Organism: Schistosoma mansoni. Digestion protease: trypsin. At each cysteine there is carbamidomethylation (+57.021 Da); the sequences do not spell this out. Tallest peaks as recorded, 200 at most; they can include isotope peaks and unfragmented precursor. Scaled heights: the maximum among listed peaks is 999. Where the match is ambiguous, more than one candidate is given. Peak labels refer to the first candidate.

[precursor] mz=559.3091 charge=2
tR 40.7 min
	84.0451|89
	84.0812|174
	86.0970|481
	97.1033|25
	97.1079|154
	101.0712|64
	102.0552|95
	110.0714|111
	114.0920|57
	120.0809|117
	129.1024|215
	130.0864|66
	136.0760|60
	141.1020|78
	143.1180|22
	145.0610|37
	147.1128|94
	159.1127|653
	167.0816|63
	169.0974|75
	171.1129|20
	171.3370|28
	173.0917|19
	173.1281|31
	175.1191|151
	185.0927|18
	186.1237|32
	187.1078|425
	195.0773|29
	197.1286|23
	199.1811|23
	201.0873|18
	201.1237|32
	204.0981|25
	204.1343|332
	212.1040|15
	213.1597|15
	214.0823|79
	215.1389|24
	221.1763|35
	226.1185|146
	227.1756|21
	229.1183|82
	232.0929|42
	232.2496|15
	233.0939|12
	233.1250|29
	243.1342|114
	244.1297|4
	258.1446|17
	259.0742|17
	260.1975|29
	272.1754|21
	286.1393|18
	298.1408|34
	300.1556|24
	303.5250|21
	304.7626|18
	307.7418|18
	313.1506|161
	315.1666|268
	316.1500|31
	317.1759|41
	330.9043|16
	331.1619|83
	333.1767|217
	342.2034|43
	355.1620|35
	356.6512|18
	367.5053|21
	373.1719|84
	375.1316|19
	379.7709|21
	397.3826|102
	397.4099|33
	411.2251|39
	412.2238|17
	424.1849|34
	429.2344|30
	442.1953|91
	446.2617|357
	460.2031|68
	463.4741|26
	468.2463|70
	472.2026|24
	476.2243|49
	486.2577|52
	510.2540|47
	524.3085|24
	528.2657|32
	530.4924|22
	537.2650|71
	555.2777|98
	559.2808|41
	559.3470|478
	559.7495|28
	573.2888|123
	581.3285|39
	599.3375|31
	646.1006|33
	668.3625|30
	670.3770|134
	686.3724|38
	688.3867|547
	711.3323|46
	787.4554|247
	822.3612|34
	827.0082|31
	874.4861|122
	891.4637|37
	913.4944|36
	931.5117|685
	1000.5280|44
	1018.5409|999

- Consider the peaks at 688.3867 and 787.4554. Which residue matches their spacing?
  The difference is 99.0687, which corresponds to valine (V), residue mass 99.0684.

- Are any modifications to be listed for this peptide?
  The answer is no.

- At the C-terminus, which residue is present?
  K = lysine.

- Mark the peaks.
  1018.5409 [y(10)], 931.5117 [y(9)], 159.1127 [a(2)], 688.3867 [y(6)], 86.0970 [imm L/I], 187.1078 [b(2)], 446.2617 [y(4)], 204.1343 [y(2)], 315.1666 [y(3)-H2O], 787.4554 [y(7)], 333.1767 [y(3)], 129.1024 [y(1)-H2O], 84.0812 [imm K-NH3], 313.1506 [b(4)-H2O], 226.1185 [b(3)-H2O], 670.3770 [y(6)-H2O], 874.4861 [y(8)], 243.1342 [internal EL], 102.0552 [imm E], 147.1128 [y(1)], 84.0451 [imm E-H2O], 373.1719 [internal GSVE], 331.1619 [b(4)], 229.1183 [internal VE], 214.0823 [internal SGS-H2O], 169.0974 [b(2)-H2O], 130.0864 [y(1)-NH3], 1000.5280 [y(10)-H2O], 342.2034 [internal VEL], 232.0929 [internal SGS], 145.0610 [internal SG], 913.4944 [y(9)-H2O], 201.1237 [internal VE-CO], 186.1237 [y(2)-H2O], 316.1500 [y(3)-NH3], 429.2344 [y(4)-NH3], 300.1556 [internal LEG], 215.1389 [internal EL-CO], 199.1811 [internal LL-CO], 227.1756 [internal LL], 233.0939 [internal SGS M+1], 244.1297 [b(3)]

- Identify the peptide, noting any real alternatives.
  VSGSVELLEGK, 99%

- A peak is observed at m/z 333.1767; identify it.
  The ion at m/z 333.1767 is y(3), corresponding to the last 3 residues (EGK), charge 1+.

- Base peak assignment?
  m/z 1018.5409 is assigned as y(10), that is, the last 10 residues (SGSVELLEGK), charge 1+.

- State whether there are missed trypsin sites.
  Missed sites: 0.